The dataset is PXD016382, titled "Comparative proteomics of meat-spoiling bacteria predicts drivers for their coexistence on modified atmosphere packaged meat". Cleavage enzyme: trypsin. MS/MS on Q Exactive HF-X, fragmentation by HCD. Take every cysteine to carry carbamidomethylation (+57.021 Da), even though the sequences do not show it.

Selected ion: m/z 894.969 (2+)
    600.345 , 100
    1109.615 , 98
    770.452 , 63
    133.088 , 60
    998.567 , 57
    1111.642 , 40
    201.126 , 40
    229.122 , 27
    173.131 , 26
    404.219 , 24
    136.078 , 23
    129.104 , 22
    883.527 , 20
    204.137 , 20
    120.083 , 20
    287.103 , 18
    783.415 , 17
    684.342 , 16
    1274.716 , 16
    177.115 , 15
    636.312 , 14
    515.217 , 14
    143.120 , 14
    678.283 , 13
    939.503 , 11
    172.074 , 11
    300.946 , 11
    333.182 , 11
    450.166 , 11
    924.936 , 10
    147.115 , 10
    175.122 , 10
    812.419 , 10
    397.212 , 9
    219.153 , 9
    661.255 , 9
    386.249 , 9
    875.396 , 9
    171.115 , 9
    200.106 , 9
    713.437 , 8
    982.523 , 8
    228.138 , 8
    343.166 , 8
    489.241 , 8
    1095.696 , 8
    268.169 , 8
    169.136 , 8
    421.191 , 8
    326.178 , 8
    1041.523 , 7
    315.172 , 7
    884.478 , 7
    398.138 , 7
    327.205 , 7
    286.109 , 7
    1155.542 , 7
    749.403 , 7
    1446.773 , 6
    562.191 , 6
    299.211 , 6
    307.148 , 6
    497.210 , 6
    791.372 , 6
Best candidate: VENGDYIDIGLPVAEGK - 99%
Mods: none | Precursor neutral mass: 1787.923 Da | Stretches of unproven order: V1-E2, G4-D5, D8-I9, P12-V13
Peak annotations: [(129.10, "y1-H2O"), (136.08, "Y immonium"), (143.12, "int. IG-CO"), (147.12, "y1"), (171.12, "int. IG"), (172.07, "int. NG"), (201.13, "a2"), (204.14, "y2"), (229.12, "b2"), (268.17, "int. GLP"), (287.10, "int. NGD"), (315.17, "a3"), (333.18, "y3"), (343.17, "b3"), (397.21, "int. PVAE"), (404.22, "y4"), (450.17, "int. NGDY"), (497.21, "b5-H2O"), (515.22, "b5"), (600.35, "y6"), (661.26, "b6-NH3"), (678.28, "b6"), (713.44, "y7"), (770.45, "y8"), (791.37, "b7"), (998.57, "y10"), (1111.64, "y11"), (1274.72, "y12"), (1446.77, "y14")]